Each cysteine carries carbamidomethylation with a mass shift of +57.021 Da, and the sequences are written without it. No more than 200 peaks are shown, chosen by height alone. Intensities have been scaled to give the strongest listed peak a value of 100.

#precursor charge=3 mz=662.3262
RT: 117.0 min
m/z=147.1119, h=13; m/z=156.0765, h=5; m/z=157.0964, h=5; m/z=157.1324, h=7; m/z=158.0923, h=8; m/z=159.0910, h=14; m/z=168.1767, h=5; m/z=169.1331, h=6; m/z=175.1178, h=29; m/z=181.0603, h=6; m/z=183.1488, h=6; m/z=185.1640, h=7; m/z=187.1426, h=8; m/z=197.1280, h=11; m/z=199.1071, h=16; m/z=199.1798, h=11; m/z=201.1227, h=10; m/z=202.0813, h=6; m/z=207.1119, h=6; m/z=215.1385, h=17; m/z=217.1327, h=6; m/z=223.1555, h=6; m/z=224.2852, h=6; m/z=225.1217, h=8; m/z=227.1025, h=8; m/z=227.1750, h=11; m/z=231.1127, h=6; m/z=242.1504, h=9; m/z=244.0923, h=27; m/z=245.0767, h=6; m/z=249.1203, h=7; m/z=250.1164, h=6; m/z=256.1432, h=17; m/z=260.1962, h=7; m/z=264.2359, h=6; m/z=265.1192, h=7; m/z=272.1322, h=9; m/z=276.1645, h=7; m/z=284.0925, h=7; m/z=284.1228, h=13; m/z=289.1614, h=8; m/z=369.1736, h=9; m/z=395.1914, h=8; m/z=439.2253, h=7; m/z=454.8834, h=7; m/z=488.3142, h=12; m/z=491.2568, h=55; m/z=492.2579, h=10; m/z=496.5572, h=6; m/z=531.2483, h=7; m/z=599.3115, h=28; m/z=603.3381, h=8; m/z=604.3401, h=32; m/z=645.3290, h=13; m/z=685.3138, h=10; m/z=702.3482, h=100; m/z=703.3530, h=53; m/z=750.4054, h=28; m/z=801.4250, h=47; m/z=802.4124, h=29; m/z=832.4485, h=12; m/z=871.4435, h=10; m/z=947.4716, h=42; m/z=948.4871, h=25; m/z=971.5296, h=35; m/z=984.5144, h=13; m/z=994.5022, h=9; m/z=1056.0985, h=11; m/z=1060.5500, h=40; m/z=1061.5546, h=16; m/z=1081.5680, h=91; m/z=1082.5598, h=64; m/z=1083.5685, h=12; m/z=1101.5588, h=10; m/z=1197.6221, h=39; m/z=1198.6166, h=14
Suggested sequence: GGEDQLTSHLDDLLSQTR, probability 0.99
PTMs: none
Molecular formula: C81H133N25O33
Theoretical neutral mass: 1983.9498 Da
Precursor mass error: +3.5 ppm
Explained intensity: 29%
Measured neutral mass: 1983.957 Da
Annotated peaks:
* 158.0923 = y1-NH3
* 175.1178 = y1
* 244.0923 = b3
* 276.1645 = y2
* 439.2253 = internal-LTSH
* 491.2568 = y4
* 492.2579 = y4 13C
* 599.3115 = y10 2+
* 604.3401 = y5
* 832.4485 = y7
* 871.4435 = y15 2+
* 947.4716 = y8
* 1060.5500 = y9
* 1061.5546 = y9 13C
* 1197.6221 = y10
* 1198.6166 = y10 13C

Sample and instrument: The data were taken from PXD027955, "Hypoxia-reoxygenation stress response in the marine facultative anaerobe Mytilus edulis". Species of origin: Mytilus edulis. Sample details: material: digestive gland mitochondria; extract: phosphoprotein enrichment; treatment: normoxic control. The proteins were cleaved with trypsin. Mass spectrometer: Q Exactive.